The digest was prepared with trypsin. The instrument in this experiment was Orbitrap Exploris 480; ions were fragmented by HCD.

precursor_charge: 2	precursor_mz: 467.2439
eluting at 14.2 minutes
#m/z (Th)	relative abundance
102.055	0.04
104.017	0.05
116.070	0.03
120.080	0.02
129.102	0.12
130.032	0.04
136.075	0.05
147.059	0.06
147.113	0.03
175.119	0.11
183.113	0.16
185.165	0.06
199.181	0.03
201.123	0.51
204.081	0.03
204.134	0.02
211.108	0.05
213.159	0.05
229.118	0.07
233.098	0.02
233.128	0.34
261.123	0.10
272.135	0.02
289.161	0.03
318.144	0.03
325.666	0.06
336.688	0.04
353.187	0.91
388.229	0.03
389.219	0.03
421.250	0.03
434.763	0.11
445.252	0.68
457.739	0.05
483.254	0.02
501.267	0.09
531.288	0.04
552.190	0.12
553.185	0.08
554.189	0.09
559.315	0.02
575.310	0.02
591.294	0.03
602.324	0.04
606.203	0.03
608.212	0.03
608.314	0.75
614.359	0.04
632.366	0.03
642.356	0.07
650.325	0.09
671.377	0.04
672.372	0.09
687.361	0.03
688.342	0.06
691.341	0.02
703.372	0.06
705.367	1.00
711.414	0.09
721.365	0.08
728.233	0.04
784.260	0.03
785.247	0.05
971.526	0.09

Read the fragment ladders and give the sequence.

The precursor appears at m/z 467.2439 with charge 2+; its neutral mass is 932.473 Da.

Reading from the C-terminal end, the y series starts at water plus a proton (19.018):
y1 175.119: +156.101 = R
y2 289.161: +114.042 = N
y3 388.229: +99.068 = V
y4 445.252: +57.023 = G
y5 608.314: +163.062 = Y
y6 705.367: +97.053 = P
From: last y ion; to: whole peptide (MH+); difference: 228.11 = a gap, perhaps D + L/I, or E + V

From these steps alone: [228.11]PYGVNR.

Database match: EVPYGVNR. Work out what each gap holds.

228.11: EV, 228.111 by calculation
Whole peptide: calculated 932.472 Da, measured 932.473.

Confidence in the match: very strong, 99%
Annotation:
102.06: a1
136.08: immonium Y
175.12: y1
201.12: a2
211.11: b2-H2O
229.12: b2
233.13: internal-PY-CO
261.12: internal-PY
272.14: y2-NH3
289.16: y2
318.14: internal-PYG
353.19: y6^2+
388.23: y3
445.25: y4
591.29: y5-NH3
608.31: y5
688.34: y6-NH3
705.37: y6